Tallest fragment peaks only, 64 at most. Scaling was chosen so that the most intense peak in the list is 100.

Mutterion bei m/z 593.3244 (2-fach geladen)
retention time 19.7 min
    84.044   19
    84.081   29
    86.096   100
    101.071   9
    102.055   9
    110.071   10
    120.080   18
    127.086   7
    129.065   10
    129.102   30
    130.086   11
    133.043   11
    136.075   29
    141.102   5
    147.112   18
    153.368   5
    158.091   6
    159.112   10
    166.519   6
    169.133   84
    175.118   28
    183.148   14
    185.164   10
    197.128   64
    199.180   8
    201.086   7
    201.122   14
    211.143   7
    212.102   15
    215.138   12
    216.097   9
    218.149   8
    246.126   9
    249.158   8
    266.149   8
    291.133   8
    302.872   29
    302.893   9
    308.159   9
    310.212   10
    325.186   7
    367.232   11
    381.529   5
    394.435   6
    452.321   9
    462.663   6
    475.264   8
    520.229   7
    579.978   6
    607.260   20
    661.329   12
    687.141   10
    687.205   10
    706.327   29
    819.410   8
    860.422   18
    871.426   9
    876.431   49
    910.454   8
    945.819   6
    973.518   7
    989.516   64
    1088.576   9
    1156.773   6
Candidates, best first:
#1 PVLGLVSGQC[+57.0215]R (confidence 99%)
PTMs: carbamidomethylation on C10 | Chemical formula: C50H88N16O15S | Monoisotopic mass: 1184.6336 Da | Bonds covered: 8 of 10 | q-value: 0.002 | From protein: Laminin subunit beta-2 (Lamb2, Q61292) | Position in protein: 432-442 | Taxon: Mus musculus | Observed mass: 1184.634 Da | Order not fixed by the main ion series: G8-C10
Peak annotations: 86.096 = imm L/I | 169.133 = a2+ | 197.128 = b2+ | 989.516 = y9+ | 876.431 = y8+ | 706.327 = y6+ | 175.118 = y1+ | 607.260 = y5+ | 84.044 = imm Q-NH3 | 133.043 = imm C(cam) | 367.232 = b4+ | 310.212 = b3+ | 1088.576 = y10+ | 101.071 = imm Q | 819.410 = y7+ | 520.229 = y4+ | 158.091 = y1-NH3+

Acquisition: The analysed material came from Mus musculus. Recorded for this sample: genotype: wild type; treatment: anti-DBT antibody pull-down. The proteins were cleaved with trypsin. These are HCD spectra acquired on Q Exactive.